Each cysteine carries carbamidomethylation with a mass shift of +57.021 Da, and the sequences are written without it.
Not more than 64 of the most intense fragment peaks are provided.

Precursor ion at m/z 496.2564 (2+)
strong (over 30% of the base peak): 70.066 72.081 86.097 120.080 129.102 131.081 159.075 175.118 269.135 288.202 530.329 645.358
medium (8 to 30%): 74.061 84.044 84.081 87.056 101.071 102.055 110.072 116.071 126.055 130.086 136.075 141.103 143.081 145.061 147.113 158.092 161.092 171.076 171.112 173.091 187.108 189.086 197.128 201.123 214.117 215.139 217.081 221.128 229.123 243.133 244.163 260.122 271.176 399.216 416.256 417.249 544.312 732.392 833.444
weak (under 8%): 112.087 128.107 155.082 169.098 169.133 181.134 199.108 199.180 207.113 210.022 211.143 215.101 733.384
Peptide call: SATSDLELR
Confidence: 0.99
Molecular formula: C40H70N12O17 | Calculated monoisotopic mass: 990.4982 Da | Intensity explained: 55% | Bond coverage: 7 of 8 | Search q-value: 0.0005 | Source protein: Striated muscle-specific serine/threonine-protein kinase (Speg, Q62407) | Residues: 490-498 | Taxon: Mus musculus | Neutral mass: 990.498 Da | Order not shown by the fragments: S1-A2
Peaks accounted for:
| m/z | ion |
|---|---|
| 74.06 | imm(T) |
| 84.04 | imm(E-18) |
| 86.10 | imm(L/I) |
| 102.06 | imm(E) |
| 112.09 | imm(R-17) |
| 131.08 | a2 |
| 155.08 | int AT-18 |
| 158.09 | y1-17 |
| 159.08 | b2 |
| 161.09 | int TS-28 |
| 171.08 | int TS-18 |
| 173.09 | int AT |
| 175.12 | y1 |
| 189.09 | int TS |
| 215.14 | int LE-28 |
| 243.13 | int LE |
| 260.12 | b3 |
| 271.18 | y2-17 |
| 288.20 | y2 |
| 417.25 | y3 |
| 530.33 | y4 |
| 645.36 | y5 |
| 732.39 | y6 |
| 733.38 | y6 isotope |
| 833.44 | y7 |

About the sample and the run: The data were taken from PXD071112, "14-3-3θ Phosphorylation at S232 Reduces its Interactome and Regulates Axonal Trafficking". The sample analysed here came from Mus musculus. Sample conditions: material: cerebral cortex; genotype: 14-3-3θ S232A knock-in; sex: male; time: 3 months of age; extract: anti-14-3-3θ immunoprecipitation. Digested with trypsin. The instrument was LTQ Orbitrap Velos, and the fragmentation method was HCD.